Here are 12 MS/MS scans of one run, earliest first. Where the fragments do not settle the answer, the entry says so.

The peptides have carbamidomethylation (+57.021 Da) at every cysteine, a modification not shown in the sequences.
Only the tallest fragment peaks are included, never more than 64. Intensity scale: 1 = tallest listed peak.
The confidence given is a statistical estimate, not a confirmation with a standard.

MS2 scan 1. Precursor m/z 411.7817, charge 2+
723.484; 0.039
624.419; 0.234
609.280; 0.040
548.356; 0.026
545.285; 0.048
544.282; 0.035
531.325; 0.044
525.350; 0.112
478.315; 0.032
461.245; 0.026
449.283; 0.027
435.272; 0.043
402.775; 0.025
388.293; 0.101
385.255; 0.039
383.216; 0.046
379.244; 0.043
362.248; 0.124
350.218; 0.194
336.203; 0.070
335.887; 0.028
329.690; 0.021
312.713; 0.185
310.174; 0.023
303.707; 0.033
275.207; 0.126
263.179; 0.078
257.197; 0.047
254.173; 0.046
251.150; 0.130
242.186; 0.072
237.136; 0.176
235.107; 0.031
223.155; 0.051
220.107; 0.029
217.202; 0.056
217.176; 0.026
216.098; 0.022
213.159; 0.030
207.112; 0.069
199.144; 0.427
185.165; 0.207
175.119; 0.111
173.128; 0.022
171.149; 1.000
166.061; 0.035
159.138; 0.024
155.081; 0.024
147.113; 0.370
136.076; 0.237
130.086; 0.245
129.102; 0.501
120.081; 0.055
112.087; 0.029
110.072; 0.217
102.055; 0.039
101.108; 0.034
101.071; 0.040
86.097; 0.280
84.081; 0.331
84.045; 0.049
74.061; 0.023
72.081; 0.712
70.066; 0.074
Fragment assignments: imm V 72.081; imm K-17 84.081; imm L/I 86.097; imm K 101.108; imm H 110.072; y1-18 129.102; y1-17 130.086; y1 147.113; a2 171.149; b2 199.144; int. HL-28 223.155; int. VH 237.136; int. LK 242.186; int. HL 251.150; y2-18 257.197; y4^2+ 263.179; y2 275.207; y5^2+ 312.713; int. VVH 336.203; int. VHL 350.218; y6^2+ 362.248; int. HLK 379.244; y3 388.293; prec-18^2+ 402.775; b4 435.272; int. VHLK 478.315; y4 525.350; b5 548.356; y5 624.419; y6 723.484
Best hit: VVVHLKK (99%)
Calculated mass: 821.5487 Da; Precursor mass error: +0.2 ppm; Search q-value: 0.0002; Order taken from the database: none

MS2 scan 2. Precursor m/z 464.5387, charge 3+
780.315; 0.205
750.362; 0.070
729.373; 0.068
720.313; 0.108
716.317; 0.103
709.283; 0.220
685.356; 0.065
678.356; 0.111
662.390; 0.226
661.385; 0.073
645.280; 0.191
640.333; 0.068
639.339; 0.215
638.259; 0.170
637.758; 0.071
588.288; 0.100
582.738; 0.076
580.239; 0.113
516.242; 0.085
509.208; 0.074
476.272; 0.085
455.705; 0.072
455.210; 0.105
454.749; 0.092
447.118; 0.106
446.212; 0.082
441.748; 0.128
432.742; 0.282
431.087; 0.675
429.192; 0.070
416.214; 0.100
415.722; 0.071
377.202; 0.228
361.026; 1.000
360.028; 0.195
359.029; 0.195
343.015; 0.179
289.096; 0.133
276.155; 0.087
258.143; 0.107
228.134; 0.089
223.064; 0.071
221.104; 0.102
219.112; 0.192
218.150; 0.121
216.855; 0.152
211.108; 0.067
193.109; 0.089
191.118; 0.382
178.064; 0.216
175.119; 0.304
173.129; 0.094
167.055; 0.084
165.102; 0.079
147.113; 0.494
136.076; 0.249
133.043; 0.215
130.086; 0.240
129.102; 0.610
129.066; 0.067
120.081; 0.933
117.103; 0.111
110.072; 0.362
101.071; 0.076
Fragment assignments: imm Q 101.071; imm H 110.072; imm F 120.081; y1-18 129.102; y1-17 130.086; imm C(cam) 133.043; y1 147.113; b2-17 211.108; b2 228.134; y2-17 258.143; y7^2+ 429.192; y8^2+ 509.208; y9^2+ 582.738; y10-18^2+ 637.758; y10-17^2+ 638.259; y6 720.313
Best hit: VQFCHTDDNQK (99%)
Calculated mass: 1390.5936 Da; Precursor mass error: +0.5 ppm; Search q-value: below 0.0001; Order taken from the database: V1-Q2, T6-Q10

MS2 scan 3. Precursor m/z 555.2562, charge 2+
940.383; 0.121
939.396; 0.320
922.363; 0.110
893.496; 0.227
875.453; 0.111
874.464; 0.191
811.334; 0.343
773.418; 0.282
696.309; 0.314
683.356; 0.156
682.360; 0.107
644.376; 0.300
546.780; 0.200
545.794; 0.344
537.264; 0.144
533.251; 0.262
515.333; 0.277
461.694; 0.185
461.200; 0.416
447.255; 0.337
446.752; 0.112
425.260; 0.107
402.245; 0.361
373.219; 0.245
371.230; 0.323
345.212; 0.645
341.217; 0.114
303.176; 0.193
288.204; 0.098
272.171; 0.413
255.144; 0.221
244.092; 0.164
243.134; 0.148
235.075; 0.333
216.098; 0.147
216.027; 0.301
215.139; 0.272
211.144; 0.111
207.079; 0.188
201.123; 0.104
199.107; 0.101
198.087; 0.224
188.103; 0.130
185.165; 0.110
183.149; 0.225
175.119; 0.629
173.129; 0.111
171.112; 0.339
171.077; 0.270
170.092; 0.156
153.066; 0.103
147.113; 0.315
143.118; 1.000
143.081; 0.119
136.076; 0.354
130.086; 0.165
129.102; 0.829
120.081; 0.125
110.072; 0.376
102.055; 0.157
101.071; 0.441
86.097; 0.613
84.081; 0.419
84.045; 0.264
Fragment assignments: imm Q-17 84.045; imm Q 101.071; imm Y 136.076; a2 143.118; b2 171.112; y1 175.119; y2-17 255.144; y2 272.171; y3 373.219; y7-18^2+ 461.200; y7-17^2+ 461.694; y4 533.251; y5 696.309; y6 811.334; y7-17 922.363; y7 939.396
Best hit: AVQDYCTPR (99%)
Calculated mass: 1108.4971 Da; Precursor mass error: +0.6 ppm; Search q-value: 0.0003; Order taken from the database: A1-V2

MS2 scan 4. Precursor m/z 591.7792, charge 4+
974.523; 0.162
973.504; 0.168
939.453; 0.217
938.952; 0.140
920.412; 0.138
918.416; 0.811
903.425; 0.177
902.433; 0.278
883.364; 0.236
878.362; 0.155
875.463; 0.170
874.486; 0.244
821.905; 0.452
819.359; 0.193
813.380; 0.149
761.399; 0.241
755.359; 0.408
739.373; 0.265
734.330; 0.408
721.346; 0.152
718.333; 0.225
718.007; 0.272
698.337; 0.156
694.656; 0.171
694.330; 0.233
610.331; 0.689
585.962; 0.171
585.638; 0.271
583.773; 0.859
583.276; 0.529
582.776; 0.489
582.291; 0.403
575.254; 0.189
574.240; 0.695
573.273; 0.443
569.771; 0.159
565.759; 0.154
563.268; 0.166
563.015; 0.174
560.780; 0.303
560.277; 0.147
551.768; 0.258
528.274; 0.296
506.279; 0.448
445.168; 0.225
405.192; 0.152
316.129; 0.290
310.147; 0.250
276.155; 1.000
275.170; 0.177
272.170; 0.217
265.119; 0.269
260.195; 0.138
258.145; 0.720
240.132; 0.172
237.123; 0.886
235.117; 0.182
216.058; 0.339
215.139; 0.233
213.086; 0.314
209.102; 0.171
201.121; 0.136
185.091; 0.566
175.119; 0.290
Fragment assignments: a2 185.091; y2-17 201.121; b2 213.086; y3-17 258.145; y3 275.170; y6 610.331; y19^3+ 694.330; y20^3+ 718.007; y7 739.373; b15^2+ 813.380; b8 819.359; y15^2+ 821.905; y8 902.433; y17^2+ 938.952; y17^2+ isotope 939.453
Best hit: DPAGM[+15.9949]PHPETGKDLYEPTHGAK (90%)
Calculated mass: 2363.0852 Da; Precursor mass error: +1.0 ppm; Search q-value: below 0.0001; Order taken from the database: D1-P2, G4-M5, P6-H7, E9-L14, P17-H19, G20-K22

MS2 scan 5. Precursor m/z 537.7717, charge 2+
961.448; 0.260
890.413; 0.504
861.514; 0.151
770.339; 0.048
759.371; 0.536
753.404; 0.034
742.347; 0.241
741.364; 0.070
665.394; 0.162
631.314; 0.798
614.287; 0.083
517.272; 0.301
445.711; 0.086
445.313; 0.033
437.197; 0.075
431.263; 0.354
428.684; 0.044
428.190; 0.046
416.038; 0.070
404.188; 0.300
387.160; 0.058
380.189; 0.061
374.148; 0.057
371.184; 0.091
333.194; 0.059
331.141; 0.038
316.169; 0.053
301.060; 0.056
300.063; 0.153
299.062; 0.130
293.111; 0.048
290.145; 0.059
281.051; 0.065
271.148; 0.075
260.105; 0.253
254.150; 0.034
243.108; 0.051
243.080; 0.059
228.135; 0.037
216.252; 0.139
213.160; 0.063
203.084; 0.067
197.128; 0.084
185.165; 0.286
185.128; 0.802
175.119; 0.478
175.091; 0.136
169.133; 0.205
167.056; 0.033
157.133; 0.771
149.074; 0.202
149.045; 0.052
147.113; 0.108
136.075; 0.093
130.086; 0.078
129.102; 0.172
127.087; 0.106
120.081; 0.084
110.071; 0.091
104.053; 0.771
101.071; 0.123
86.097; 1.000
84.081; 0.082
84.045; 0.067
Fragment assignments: imm Q-17 84.045; imm L/I 86.097; imm Q 101.071; imm M 104.053; a2 157.133; int. AM-28 175.091; y1 175.119; b2 185.128; int. AM 203.084; int. NL 228.135; int. QN 243.108; int. MQ 260.105; y2 290.145; b3 316.169; int. AMQ 331.141; y6-18^2+ 371.184; int. MQN 374.148; y6^2+ 380.189; y3-17 387.160; y3 404.188; y7-17^2+ 437.197; y7^2+ 445.711; y4 517.272; y5-17 614.287; y5 631.314; y6-18 741.364; y6-17 742.347; y6 759.371; y7 890.413; y8 961.448
Best hit: LAMQNLNDR (99%)
Calculated mass: 1073.5288 Da; Precursor mass error: +0.1 ppm; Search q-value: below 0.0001; Order taken from the database: none

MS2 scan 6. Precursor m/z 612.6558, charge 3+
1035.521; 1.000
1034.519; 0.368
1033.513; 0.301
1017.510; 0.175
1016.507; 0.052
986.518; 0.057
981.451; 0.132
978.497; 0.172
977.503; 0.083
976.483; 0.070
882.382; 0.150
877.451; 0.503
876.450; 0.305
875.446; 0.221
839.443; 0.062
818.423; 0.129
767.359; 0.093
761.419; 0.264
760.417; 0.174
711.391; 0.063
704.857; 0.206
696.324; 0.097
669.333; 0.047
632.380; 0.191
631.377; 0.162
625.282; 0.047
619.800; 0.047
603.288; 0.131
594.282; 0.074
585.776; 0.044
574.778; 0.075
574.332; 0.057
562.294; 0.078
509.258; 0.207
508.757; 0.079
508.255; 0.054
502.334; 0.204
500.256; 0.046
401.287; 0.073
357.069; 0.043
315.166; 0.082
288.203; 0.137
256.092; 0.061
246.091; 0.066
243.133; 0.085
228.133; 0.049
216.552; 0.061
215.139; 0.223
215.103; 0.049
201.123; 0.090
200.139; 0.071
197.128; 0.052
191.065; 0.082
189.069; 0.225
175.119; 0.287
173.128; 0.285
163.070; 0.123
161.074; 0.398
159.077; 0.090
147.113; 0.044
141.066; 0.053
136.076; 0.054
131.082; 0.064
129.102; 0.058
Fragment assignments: a2 173.128; y1 175.119; b2 201.123; y2 288.203; b3 315.166; y9^2+ 562.294; y5 574.332; y10^2+ 619.800; y11^2+ 669.333; y12^2+ 704.857; y6 711.391; y14^2+ 818.423; y7 839.443; y8 986.518
Best hit: SLNIAVDHFQHSAQLR (99%)
Calculated mass: 1834.9438 Da; Precursor mass error: +0.9 ppm; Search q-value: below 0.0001; Order taken from the database: S1-L2, S12-Q14
Probable co-eluting peptide: GMGTDEETLIR, 2+, precursor 611.29. Ions: b2 189.069; b3 246.091; y3 401.287; y4 502.334; y5 631.377; y6 760.417; y7 875.446; y9 1033.513

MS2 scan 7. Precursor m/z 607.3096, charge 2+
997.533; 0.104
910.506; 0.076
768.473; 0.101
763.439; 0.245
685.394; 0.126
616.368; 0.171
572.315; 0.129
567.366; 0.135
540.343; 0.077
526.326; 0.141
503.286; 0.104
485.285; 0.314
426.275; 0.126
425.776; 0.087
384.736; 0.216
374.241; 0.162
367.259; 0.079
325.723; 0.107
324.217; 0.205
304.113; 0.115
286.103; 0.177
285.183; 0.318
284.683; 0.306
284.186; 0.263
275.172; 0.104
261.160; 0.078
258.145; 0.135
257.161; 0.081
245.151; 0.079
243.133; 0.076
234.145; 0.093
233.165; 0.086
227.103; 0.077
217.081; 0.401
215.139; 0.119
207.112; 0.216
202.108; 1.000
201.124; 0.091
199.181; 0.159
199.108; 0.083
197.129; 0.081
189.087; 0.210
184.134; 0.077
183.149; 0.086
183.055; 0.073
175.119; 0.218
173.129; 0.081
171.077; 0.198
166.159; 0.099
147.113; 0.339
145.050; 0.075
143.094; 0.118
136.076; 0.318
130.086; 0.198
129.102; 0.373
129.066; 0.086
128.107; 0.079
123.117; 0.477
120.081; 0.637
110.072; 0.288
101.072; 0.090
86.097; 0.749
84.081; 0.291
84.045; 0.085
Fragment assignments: imm E-18 84.045; imm K-17 84.081; imm L/I 86.097; imm Q 101.072; imm F 120.081; y1-18 129.102; y1-17 130.086; y1 147.113; a2 189.087; b2 217.081; y2-18 257.161; y2-17 258.145; y2 275.172; b3-18 286.103; b3 304.113; y3 374.241; y4 503.286; y5 616.368; y6 763.439; y7 910.506; y8 997.533
Best hit: TDSFFLEVQK (99%)
Calculated mass: 1212.6027 Da; Precursor mass error: +1.6 ppm; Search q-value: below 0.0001; Order taken from the database: T1-D2

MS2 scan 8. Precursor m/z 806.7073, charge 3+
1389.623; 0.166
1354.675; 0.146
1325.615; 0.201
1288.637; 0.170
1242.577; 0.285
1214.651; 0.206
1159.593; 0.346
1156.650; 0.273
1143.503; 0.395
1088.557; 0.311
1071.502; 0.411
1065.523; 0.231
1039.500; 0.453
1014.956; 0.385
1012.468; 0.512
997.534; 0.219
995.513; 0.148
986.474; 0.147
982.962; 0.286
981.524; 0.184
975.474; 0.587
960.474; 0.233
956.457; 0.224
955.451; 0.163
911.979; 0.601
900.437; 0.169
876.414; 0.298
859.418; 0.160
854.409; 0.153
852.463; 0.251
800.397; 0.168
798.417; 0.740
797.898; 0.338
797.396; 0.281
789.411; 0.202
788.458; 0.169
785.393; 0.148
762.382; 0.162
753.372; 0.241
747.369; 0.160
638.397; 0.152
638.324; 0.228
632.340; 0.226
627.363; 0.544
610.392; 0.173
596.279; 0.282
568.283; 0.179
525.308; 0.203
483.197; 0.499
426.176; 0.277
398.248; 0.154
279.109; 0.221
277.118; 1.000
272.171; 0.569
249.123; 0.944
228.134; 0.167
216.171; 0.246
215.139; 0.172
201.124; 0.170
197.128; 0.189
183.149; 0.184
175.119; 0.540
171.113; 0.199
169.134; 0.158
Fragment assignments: y1 175.119; a2 249.123; b2 277.118; y5 638.324; y7 854.409; y8 955.451; y19-64^2+ 982.962; y9 1012.468; y19^2+ 1014.956; y20-64^2+ 1039.500; y20^2+ 1071.502; y10 1143.503; y11 1242.577; y12-64 1325.615; y12 1389.623
Best hit: FELGSSSIAHM[+15.9949]VMGTTDQFSTR (90%)
Calculated mass: 2417.0991 Da; Precursor mass error: +0.4 ppm; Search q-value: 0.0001; Order taken from the database: F1-E2, G4-H10, T16-D17, Q18-T21

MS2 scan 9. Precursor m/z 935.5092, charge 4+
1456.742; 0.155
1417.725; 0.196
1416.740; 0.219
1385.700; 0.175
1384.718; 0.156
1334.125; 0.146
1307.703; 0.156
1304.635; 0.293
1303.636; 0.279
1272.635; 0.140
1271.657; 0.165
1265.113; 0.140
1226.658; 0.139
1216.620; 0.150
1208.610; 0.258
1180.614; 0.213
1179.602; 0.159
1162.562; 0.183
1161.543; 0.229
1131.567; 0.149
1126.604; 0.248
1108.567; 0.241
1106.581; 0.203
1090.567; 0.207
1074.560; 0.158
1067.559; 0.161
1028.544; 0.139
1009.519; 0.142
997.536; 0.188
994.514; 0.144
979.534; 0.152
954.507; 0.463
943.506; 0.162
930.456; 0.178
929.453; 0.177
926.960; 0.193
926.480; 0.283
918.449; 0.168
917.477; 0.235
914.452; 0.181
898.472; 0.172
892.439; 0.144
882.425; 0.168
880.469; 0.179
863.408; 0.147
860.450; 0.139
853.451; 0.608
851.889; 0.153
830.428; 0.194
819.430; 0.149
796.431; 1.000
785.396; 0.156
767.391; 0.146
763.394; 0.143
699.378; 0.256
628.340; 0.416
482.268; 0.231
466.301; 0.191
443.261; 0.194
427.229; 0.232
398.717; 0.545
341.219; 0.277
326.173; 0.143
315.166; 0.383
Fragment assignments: y3 315.166; y8^2+ 398.717; y9^2+ 427.229; y4 443.261; b5-18 466.301; int. QKPQ 482.268; y6 628.340; y7 699.378; b8-18 767.391; b8 785.396; y8 796.431; y9 853.451; b9-18 880.469; y10 954.507; b11 1126.604; b12-18 1271.657
Best hit: GLLTVDGELVEYGPIQAQVHPGLATLLTGPAGQKPQA (90%)
Calculated mass: 3737.9992 Da; Precursor mass error: +2.3 ppm; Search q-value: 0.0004; Order taken from the database: G1-E8, L9-E11, Y12-L27, G32-Q33, P35-A37

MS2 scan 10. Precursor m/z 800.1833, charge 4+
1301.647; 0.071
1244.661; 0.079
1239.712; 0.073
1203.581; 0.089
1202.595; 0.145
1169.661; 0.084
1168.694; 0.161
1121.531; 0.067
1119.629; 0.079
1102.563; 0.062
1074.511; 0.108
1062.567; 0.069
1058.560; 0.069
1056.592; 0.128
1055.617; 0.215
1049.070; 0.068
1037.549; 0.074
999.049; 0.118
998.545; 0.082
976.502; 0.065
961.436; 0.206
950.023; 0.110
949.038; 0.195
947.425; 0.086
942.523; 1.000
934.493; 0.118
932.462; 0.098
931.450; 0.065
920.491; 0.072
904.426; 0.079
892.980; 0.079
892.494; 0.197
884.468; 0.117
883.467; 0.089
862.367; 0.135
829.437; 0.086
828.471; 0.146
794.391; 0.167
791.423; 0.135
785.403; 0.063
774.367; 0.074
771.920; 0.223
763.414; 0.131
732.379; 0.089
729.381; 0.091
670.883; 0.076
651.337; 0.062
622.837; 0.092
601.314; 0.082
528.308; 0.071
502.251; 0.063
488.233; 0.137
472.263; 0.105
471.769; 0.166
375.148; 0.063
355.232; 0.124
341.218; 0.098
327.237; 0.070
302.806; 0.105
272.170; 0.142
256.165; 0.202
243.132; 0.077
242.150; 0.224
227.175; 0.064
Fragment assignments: int. II 227.175; int. LQ 242.150; b3 256.165; y2 272.170; a4 327.237; int. VLQ 341.218; b4 355.232; int. SDTA 375.148; y8^2+ 471.769; y9^2+ 528.308; y12^2+ 670.883; y6 732.379; y14-17^2+ 763.414; y14^2+ 771.920; y15^2+ 828.471; b8 862.367; y16^2+ 892.494; y8 942.523; y17^2+ 949.038; b9 961.436; y9 1055.617; b10 1074.511; y10 1168.694; b11 1202.595; y11 1239.712; b12 1301.647
Best hit: ALAVMSCEVLQVLQLSDTAIIPISHHVPR (99%)
Calculated mass: 3196.7101 Da; Precursor mass error: -1.9 ppm; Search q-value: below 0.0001; Order taken from the database: A1-A3, M5-E8, S16-D17, P22-I23, S24-V27, P28-R29

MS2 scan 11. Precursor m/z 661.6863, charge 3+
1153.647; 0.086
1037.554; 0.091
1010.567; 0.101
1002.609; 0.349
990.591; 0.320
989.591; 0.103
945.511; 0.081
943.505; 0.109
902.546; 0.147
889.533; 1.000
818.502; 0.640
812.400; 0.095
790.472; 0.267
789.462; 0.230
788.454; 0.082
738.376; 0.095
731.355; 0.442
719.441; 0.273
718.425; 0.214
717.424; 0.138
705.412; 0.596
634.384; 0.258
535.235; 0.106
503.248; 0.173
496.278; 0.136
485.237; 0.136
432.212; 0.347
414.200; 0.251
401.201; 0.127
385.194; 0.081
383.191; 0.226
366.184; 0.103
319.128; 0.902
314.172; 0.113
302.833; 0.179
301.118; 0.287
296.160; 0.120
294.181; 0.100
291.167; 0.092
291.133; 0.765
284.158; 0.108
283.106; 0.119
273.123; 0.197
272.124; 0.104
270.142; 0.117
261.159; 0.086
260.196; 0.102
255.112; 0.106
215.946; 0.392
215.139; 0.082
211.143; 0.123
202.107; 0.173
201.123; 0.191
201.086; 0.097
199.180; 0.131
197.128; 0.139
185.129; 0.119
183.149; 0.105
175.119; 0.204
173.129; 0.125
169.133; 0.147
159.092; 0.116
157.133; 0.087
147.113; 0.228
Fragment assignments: y1 147.113; b3 272.124; y7^2+ 366.184; y5 535.235; y7 731.355; b8-18 812.400; y9 943.505; y11 1153.647
Best hit: DGVINMSIPIVLPVSADDK (90%)
Calculated mass: 1982.0394 Da; Precursor mass error: -1.2 ppm; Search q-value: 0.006; Order taken from the database: D1-V3, I4-I8, P9-I10, V11-L12, P13-V14, S15-D18

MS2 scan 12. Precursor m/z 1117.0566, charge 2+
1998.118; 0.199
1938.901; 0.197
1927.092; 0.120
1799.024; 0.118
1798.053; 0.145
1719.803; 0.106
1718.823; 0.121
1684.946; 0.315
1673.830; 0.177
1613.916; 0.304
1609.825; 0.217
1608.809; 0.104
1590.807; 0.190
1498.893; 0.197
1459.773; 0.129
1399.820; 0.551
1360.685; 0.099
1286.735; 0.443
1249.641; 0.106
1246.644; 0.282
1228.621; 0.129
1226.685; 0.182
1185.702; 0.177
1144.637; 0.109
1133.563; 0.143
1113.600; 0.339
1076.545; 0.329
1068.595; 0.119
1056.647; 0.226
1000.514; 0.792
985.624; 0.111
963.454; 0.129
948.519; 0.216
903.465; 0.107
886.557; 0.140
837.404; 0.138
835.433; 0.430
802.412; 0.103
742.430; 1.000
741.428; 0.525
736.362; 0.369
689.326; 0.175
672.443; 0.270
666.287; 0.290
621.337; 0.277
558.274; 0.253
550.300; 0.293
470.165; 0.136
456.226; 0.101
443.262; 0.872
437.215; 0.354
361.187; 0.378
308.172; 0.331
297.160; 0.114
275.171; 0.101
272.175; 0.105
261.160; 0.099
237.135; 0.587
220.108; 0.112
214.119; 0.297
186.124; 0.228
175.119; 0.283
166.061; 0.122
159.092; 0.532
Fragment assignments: a2 186.124; b2 214.119; y3 275.171; b3 361.187; y12 1228.621; y16-64 1608.809
Best hit: NVFLSPM[+15.9949]SISSALAM[+15.9949]VFMGAK (30%); NVFLSPM[+15.9949]SISSALAMVFM[+15.9949]GAK (25%)

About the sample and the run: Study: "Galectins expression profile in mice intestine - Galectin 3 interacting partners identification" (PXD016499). Sample source (organism): Mus musculus. The sample: strain: C57BL/6; material: jejunum enterocytes. Enzyme: trypsin. Fragmentation type: HCD.